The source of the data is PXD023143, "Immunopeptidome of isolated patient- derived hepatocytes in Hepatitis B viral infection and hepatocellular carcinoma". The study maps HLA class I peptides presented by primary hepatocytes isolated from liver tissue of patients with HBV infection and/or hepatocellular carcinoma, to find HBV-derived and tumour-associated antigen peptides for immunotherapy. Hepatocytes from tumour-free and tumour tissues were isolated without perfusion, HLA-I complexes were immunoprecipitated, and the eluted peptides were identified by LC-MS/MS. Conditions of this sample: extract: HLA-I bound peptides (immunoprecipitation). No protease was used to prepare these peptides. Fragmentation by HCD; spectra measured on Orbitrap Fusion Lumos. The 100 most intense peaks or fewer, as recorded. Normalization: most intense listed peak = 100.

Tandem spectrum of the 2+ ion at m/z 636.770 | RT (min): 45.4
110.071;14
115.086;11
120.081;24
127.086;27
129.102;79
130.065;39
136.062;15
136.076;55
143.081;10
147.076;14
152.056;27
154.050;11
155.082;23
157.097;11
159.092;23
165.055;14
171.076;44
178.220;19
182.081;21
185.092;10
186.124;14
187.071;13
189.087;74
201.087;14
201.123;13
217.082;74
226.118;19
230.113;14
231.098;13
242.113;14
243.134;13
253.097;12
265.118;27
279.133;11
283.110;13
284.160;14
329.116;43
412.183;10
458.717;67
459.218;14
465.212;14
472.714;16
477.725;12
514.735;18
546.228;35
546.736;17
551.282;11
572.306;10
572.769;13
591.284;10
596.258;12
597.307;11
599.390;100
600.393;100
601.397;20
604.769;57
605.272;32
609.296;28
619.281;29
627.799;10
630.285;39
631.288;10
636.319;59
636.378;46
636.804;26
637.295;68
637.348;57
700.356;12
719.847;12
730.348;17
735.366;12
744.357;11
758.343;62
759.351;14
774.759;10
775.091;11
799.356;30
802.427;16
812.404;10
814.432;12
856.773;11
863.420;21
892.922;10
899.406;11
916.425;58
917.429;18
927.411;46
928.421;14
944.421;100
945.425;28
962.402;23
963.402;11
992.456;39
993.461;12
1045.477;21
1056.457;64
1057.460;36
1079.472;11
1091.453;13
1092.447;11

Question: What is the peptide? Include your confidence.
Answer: SEEQRQWM[+15.9949]Y
Match confidence: very strong
Next best: -

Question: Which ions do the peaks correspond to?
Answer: 136.076 (imm. Y); 159.092 (imm. W); 182.081 (y1); 189.087 (a2); 217.082 (b2); 265.118 (y2-CH4SO); 329.116 (y2); 472.714 (b7 2+); 546.228 (b8 2+); 604.769 (parent-CH4SO 2+); 605.272 (parent-CH4SO 2+ isotope); 630.285 (b5); 631.288 (b5 isotope); 730.348 (a6); 758.343 (b6); 759.351 (b6 isotope); 799.356 (y5); 863.420 (y6-CH4SO); 916.425 (a7); 917.429 (a7 isotope); 927.411 (y6); 928.421 (y6 isotope); 944.421 (b7); 945.425 (b7 isotope); 992.456 (y7-CH4SO); 993.461 (y7-CH4SO isotope); 1056.457 (y7); 1057.460 (y7 isotope); 1091.453 (b8); 1092.447 (b8 isotope)

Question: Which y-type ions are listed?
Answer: y1, y2, y5, y6 and y7.